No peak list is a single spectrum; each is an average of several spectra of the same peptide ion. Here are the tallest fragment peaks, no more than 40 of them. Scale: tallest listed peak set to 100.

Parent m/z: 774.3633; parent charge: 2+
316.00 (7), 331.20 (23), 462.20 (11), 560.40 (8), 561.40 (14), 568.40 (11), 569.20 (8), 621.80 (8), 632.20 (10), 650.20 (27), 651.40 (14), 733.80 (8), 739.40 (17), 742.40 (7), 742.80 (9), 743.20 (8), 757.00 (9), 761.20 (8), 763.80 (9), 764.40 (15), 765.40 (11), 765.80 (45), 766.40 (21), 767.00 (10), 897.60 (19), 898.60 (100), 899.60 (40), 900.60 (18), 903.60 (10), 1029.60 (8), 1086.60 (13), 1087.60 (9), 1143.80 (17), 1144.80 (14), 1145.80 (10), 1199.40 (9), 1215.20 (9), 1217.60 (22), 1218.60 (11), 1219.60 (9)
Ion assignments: 898.60: y8, 765.80: precursor-H2O 2+, 899.60: y8 M+1, 650.20: b7, 331.20: y3, 1217.60: b12, 1086.60: y10, 1218.60: b12 M+1, 462.20: b5, 632.20: b7-H2O, 1087.60: y10 M+1, 560.40: y5, 1029.60: y9, 316.00: b3-H2O
Putative peptide: M(+15.99)ADAGGMPQLTQPSK - highly likely, 90%
PTMs: oxidation on M1; Formula: C63H106N18O23S2; Calculated mass: 1546.7120 Da; Explained intensity: 52%; Source protein: Protein NDRG2 (ndrg2, Q5PR98); Organism: Danio rerio; Order taken from the database: M1-G5, P8-L10, T11-Q12, P13-K15

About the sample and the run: The sample comes from Danio rerio. The peptide ions were fragmented by CID. Fragments were measured at unit resolution, so match them within 0.5 m/z.